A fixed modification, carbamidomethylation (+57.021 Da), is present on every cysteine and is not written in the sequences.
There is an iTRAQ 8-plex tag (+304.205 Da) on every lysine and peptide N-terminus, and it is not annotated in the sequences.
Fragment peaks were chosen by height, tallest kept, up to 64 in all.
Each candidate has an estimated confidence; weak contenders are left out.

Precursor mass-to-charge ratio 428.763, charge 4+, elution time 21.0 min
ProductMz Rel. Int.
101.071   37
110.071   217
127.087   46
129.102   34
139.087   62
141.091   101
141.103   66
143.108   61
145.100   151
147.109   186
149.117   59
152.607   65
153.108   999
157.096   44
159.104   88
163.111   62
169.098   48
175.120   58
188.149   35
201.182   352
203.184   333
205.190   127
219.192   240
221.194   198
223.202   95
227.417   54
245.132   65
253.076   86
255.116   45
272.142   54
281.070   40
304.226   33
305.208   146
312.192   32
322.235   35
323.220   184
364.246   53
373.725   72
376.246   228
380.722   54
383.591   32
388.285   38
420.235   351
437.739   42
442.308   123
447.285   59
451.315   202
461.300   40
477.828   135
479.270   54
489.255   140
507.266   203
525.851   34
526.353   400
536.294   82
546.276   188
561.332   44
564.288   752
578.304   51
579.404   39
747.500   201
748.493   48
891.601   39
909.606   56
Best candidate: DSGPPAKK, 99%
Mods: only the fixed ones; Calculated mass: 1711.0396 Da; Matched intensity: 34%; Cleavages seen: 7 of 7; Measured neutral mass: 1711.023 Da; Residues the ladder does not order: none
Identified fragments:
y(1): 451.315
y(2) 2+: 442.308
y(3) 2+: 477.828
y(4) 2+: 526.353
y(5) 3+: 383.591
b(1): 420.235
b(2): 507.266
b(3): 564.288
b(2)-H2O: 489.255
b(3)-H2O: 546.276
a(2): 479.270
a(3): 536.294
whole tag: 305.208

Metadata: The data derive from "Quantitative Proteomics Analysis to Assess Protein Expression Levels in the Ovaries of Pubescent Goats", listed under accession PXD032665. Organism: Capra hircus. Sample conditions: strain: Anhui white goat; material: ovary; itraq mix: prepubertal and pubertal ovaries. Enzyme used for proteolysis: trypsin. Data were collected on Q Exactive HF.